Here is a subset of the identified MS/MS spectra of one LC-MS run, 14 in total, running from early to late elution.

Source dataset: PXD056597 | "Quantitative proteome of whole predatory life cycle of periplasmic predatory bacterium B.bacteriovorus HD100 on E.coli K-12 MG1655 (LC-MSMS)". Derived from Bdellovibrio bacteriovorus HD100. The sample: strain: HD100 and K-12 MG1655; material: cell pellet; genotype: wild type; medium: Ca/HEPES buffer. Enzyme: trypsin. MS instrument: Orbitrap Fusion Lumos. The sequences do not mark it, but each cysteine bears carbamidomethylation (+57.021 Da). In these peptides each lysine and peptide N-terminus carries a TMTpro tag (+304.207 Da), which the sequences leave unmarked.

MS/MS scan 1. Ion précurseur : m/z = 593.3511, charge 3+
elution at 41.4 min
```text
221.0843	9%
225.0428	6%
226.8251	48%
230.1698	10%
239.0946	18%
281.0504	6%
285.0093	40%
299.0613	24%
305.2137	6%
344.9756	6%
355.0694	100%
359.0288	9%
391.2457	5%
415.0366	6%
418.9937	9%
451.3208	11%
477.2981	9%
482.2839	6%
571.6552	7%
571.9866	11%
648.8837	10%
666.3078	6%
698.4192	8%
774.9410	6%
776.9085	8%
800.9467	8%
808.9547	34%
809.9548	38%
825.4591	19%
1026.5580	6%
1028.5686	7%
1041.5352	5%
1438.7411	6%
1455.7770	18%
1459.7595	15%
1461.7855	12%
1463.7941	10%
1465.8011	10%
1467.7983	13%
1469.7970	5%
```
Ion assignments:
m/z 482.28: y4
m/z 825.46: y7 +LTE
m/z 1041.54: y9 +TD
m/z 477.30: b3(2+) +KTD
m/z 648.88: b6(2+) +LTE
m/z 698.42: b7(2+) +V
m/z 305.21: tag ion
Putative peptide: KTDLTEVHAR [0.90]

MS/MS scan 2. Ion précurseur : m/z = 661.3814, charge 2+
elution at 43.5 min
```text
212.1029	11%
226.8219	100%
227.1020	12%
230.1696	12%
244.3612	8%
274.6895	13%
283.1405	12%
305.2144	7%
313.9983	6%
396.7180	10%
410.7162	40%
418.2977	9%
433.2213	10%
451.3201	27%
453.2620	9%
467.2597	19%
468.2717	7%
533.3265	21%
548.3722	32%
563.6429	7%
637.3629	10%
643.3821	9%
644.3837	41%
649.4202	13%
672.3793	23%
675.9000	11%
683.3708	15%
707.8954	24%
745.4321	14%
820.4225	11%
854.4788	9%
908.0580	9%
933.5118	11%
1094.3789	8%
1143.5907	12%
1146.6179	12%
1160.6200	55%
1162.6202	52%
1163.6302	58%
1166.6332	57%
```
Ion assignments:
m/z 854.48: y7
m/z 468.27: b1 +Y
m/z 683.37: b3 +NT
m/z 820.42: b4 +H
m/z 410.72: b4(2+)
m/z 933.51: b5 +L
m/z 467.26: b5(2+)
m/z 305.21: tag ion
Putative peptide: YNTHLITR [0.90]

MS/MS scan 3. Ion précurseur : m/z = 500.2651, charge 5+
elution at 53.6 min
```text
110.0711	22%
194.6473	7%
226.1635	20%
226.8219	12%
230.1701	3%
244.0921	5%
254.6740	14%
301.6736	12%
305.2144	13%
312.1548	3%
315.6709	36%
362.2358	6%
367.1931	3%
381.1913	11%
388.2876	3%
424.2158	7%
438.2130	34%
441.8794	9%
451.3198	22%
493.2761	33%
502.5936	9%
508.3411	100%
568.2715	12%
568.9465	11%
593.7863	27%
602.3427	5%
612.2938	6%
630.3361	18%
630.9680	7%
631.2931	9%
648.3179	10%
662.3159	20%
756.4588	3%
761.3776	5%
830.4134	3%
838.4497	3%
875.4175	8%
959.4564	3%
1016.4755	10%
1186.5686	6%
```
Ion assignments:
m/z 451.32: y1 +K
m/z 226.16: y1(2+)
m/z 508.34: y2 +G
m/z 254.67: y2(2+)
m/z 362.24: b1 +G
m/z 493.28: b2 +M
m/z 630.34: b3 +H
m/z 315.67: b3(2+)
m/z 761.38: b4 +M
m/z 381.19: b4(2+)
m/z 875.42: b5 +N
m/z 438.21: b5(2+)
m/z 1186.57: b8 +PVD
m/z 593.79: b8(2+)
m/z 662.32: b9(2+) +H
m/z 441.88: b9(3+)
m/z 568.95: b14(3+)
m/z 630.97: b16(3+) +EG
m/z 602.34: a3
m/z 244.09: internal GGE
m/z 312.15: internal PVD
m/z 110.07: immonium H
m/z 305.21: tag ion
Putative peptide: GMHMNPVDHPLGGGEGVGK [0.99]

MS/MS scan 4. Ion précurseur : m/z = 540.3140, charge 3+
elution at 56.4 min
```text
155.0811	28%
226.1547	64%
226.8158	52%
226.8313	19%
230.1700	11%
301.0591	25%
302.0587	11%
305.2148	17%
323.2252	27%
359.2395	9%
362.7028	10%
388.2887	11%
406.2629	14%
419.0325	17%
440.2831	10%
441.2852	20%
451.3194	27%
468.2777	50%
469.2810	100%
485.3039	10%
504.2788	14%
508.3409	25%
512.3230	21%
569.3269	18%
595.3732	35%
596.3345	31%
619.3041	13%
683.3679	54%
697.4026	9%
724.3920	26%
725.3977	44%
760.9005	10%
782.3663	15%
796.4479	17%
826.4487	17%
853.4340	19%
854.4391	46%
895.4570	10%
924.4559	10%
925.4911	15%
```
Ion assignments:
m/z 451.32: y1 +K
m/z 508.34: y2 +G
m/z 595.37: y3 +S
m/z 406.26: b1 +T
m/z 569.33: b2 +Y
m/z 683.37: b3 +N
m/z 796.45: b4 +I
m/z 925.49: b5 +E
m/z 305.21: tag ion
Putative peptide: TYNIEVSGK [0.99]

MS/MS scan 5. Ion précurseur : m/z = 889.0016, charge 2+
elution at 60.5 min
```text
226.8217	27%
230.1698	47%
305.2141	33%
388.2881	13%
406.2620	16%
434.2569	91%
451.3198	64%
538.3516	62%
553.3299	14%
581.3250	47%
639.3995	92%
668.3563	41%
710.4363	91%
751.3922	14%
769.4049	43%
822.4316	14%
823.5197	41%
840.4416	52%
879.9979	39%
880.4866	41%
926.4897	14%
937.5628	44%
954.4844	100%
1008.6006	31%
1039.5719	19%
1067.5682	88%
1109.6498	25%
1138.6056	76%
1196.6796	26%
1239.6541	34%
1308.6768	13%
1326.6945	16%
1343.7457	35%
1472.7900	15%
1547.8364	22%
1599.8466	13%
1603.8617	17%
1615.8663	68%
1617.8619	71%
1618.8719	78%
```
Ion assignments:
m/z 451.32: y1 +K
m/z 538.35: y2 +S
m/z 639.40: y3 +T
m/z 710.44: y4 +A
m/z 823.52: y5 +L
m/z 937.56: y6 +N
m/z 1008.60: y7 +A
m/z 1109.65: y8 +T
m/z 1196.68: y9 +S
m/z 1343.75: y10 +F
m/z 434.26: b1 +E
m/z 581.33: b2 +F
m/z 668.36: b3 +S
m/z 769.40: b4 +T
m/z 840.44: b5 +A
m/z 954.48: b6 +N
m/z 1067.57: b7 +L
m/z 1138.61: b8 +A
m/z 1239.65: b9 +T
m/z 1326.69: b10 +S
m/z 751.39: b4-H2O
m/z 822.43: b5-H2O
m/z 1308.68: b10-H2O
m/z 406.26: a1
m/z 553.33: a2
m/z 926.49: a6
m/z 1039.57: a7
m/z 880.00: precursor-H2O(2+)
m/z 880.49: precursor-NH3(2+)
m/z 305.21: tag ion
Putative peptide: EFSTANLATSK [0.99]

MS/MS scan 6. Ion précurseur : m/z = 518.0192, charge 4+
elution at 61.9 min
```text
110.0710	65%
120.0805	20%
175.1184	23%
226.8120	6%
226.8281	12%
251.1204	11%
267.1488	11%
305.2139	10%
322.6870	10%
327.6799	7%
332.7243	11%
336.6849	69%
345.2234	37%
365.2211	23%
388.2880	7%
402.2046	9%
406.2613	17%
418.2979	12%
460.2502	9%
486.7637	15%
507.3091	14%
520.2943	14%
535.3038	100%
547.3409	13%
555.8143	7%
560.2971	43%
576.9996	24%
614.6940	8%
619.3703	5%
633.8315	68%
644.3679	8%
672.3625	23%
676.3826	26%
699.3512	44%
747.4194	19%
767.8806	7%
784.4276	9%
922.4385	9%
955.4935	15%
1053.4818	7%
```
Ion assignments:
m/z 175.12: y1 +R
m/z 345.22: y3 +AV
m/z 460.25: y4 +D
m/z 365.22: y6(2+) +RI
m/z 486.76: y9(2+) +GAD
m/z 560.30: y10(2+) +F
m/z 633.83: y11(2+) +F
m/z 699.35: y12(2+) +M
m/z 767.88: y13(2+) +H
m/z 406.26: b1 +T
m/z 535.30: b2 +E
m/z 672.36: b3 +H
m/z 336.68: b3(2+)
m/z 402.20: b4(2+) +M
m/z 955.49: y9-NH3
m/z 327.68: b3-H2O(2+)
m/z 507.31: a2
m/z 644.37: a3
m/z 110.07: immonium H
m/z 120.08: immonium F
m/z 305.21: tag ion
Putative peptide: TEHMFFGADRIDAVR [0.99]

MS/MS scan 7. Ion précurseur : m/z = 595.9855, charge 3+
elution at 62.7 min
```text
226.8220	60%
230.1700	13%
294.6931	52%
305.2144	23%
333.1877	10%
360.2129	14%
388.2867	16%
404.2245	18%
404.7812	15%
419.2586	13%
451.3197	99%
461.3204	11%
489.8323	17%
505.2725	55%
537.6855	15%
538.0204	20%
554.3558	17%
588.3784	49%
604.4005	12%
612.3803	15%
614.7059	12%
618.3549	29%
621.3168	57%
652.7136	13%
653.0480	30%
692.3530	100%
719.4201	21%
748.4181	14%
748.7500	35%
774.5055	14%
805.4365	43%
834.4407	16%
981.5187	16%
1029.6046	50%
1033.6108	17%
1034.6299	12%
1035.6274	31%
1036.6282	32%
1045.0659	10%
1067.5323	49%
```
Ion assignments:
m/z 451.32: y1 +K
m/z 588.38: y2 +H
m/z 294.69: y2(2+)
m/z 719.42: y3 +M
m/z 360.21: y3(2+)
m/z 834.44: y4 +D
m/z 981.52: y5 +F
m/z 419.26: b1 +N
m/z 621.32: b3 +SD
m/z 692.35: b4 +A
m/z 805.44: b5 +L
m/z 1067.53: b7 +FD
m/z 305.21: tag ion
Putative peptide: NSDALFDMHK [0.99]

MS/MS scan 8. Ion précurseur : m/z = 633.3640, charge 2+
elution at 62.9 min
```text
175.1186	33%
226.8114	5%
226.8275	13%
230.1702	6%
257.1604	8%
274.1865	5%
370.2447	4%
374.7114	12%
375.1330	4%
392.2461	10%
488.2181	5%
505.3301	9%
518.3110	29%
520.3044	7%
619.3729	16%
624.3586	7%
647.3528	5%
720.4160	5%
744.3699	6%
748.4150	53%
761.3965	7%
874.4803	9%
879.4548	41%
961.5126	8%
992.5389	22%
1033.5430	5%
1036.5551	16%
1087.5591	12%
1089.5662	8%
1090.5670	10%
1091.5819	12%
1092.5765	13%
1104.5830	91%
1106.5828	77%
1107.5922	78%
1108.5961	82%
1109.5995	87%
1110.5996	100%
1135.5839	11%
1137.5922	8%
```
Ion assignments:
m/z 175.12: y1 +R
m/z 274.19: y2 +V
m/z 518.31: y4 +ML
m/z 647.35: y5 +E
m/z 761.40: y6 +N
m/z 874.48: y7 +I
m/z 392.25: b1 +S
m/z 505.33: b2 +I
m/z 619.37: b3 +N
m/z 748.42: b4 +E
m/z 879.45: b5 +M
m/z 992.54: b6 +L
m/z 257.16: y2-NH3
m/z 370.24: y3-NH3
m/z 744.37: y6-NH3
m/z 720.42: a4
m/z 624.36: precursor-H2O(2+)
m/z 375.13: internal NEM
m/z 488.22: internal INEM
Putative peptide: SINEMLVR [0.99]

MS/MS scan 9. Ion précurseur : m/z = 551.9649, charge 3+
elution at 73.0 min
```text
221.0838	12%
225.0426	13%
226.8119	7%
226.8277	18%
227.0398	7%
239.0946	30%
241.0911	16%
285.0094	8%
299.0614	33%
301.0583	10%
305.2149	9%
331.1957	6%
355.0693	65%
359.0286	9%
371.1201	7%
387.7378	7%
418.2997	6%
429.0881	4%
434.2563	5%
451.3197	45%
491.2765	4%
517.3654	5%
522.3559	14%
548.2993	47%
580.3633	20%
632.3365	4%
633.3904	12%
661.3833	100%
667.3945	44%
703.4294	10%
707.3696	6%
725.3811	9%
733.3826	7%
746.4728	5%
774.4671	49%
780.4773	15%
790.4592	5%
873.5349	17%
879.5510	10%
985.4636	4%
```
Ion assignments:
m/z 451.32: y1 +K
m/z 522.36: y2 +A
m/z 491.28: b2 +GE
m/z 725.38: b4 +FS
m/z 985.46: b6 +ME
m/z 707.37: b4-H2O
m/z 305.21: tag ion
Putative peptide: GEFSMEFAK [0.90]
Likely also present: ENLIVLSEK [z=3] - b2 548.30, y2 580.36, b3 661.38, y3 667.39, b4 774.47, y4 780.48, b5 873.53, y5 879.55

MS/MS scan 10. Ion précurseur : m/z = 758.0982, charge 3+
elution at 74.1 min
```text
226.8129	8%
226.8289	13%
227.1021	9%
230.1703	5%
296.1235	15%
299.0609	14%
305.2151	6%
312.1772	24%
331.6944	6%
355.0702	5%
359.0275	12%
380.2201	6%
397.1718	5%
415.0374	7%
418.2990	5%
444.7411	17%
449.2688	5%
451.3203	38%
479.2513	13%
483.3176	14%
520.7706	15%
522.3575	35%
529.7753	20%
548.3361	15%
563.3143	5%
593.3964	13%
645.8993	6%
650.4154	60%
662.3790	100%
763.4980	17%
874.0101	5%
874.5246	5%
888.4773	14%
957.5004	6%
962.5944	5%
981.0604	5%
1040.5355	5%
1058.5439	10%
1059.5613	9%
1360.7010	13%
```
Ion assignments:
m/z 312.18: y2 +HR
m/z 418.30: b1 +L
m/z 483.32: b3(2+) +KD
m/z 645.90: b6(2+) +LPD
m/z 874.01: b10(2+)
m/z 981.06: b12(2+) +VD
m/z 305.22: tag ion
Putative peptide: LKDLPDIDLDVDHR [0.90]

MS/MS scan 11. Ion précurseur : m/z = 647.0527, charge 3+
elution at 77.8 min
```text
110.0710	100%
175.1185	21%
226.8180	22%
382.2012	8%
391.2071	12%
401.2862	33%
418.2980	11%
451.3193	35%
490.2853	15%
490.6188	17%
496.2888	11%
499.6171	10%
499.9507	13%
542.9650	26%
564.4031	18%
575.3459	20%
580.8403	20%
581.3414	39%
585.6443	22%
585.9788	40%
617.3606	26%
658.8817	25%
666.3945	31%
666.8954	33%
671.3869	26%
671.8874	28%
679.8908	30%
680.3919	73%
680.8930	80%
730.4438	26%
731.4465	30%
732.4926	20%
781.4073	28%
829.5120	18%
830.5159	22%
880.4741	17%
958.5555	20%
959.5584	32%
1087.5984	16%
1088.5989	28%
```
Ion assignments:
m/z 451.32: y1 +K
m/z 564.40: y2 +L
m/z 732.49: y4 +PA
m/z 418.30: b1 +I
m/z 781.41: b4 +SEM[Oxidation]
m/z 880.47: b5 +V
m/z 829.51: y5-H2O
Putative peptide: ISEM[Oxidation]VVLDPALK [0.90]
Likely also present: GERPFVLGPTHEEVITDLIR [z=4] - y1 175.12, y3 401.29, y5 617.36, y6 730.44, y8 958.56, y9 1087.60

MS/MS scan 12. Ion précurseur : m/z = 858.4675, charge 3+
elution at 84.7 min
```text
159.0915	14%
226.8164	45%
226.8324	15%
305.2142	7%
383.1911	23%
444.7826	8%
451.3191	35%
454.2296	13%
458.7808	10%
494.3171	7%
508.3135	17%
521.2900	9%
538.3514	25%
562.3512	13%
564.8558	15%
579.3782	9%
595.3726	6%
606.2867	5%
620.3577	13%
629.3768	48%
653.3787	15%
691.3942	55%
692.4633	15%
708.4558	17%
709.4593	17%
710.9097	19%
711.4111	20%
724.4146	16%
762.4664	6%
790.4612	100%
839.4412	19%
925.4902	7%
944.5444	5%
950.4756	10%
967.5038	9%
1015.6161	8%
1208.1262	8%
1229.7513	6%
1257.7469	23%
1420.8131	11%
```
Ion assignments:
m/z 451.32: y1 +K
m/z 538.35: y2 +S
m/z 653.38: y3 +D
m/z 724.41: y4 +A
m/z 839.44: y5 +D
m/z 967.50: y6 +Q
m/z 458.78: b5(2+)
m/z 1015.62: b6 +V
m/z 508.31: b6(2+)
m/z 564.86: b7(2+) +L
m/z 1257.75: b8 +E
m/z 629.38: b8(2+)
m/z 1420.81: b9 +Y
m/z 710.91: b9(2+)
m/z 925.49: b12(2+) +WQD
m/z 950.48: y6-NH3
m/z 1229.75: a8
m/z 159.09: immonium W
m/z 305.21: tag ion
m/z 711.41: b9(2+) 13C
Putative peptide: RIENVVLEYWQDADSK [0.99]

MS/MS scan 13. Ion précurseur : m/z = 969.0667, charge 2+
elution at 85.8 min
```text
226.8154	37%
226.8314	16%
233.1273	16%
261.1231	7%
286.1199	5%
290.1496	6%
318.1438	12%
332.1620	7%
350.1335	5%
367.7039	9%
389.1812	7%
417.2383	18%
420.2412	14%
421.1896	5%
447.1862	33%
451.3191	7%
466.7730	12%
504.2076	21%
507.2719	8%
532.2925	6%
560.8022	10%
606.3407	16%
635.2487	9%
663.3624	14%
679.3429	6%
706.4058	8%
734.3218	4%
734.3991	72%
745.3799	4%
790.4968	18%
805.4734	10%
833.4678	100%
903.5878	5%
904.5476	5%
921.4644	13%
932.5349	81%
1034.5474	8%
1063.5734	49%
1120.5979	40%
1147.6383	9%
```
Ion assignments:
m/z 451.32: y1 +K
m/z 790.50: y4 +PLE
m/z 903.59: y5 +L
m/z 420.24: b1 +D
m/z 679.34: b3 +QM
m/z 921.46: b5 +IE
m/z 1034.55: b6 +I
m/z 1147.64: b7 +L
Putative peptide: DQMIEILPLEK [0.90]

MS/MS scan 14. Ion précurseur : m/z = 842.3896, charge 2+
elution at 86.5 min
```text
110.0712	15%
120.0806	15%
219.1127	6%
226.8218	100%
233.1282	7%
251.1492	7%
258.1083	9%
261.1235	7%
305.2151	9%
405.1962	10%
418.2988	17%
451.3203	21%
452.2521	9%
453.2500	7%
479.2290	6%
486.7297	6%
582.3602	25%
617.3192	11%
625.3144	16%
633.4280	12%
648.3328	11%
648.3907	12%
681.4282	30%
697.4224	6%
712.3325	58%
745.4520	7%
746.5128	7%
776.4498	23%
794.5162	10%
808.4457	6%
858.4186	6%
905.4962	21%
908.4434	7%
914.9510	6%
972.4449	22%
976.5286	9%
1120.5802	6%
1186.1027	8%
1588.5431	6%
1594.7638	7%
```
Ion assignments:
m/z 452.25: b1 +M[Oxidation]
m/z 712.33: b3 +ME
m/z 972.44: b5 +PY
m/z 648.33: b3-CH4SO
m/z 120.08: immonium F
m/z 305.22: tag ion
Putative peptide: M[Oxidation]MEPYFAVDNF [0.90]
Likely also present: ITEQEAQEM[Oxidation]VDHLVMK [z=3] - y1 451.32, y2 582.36, b3 648.39, y3 681.43, b4 776.45, y4 794.52, b5 905.50, b6 976.53, b11 1594.76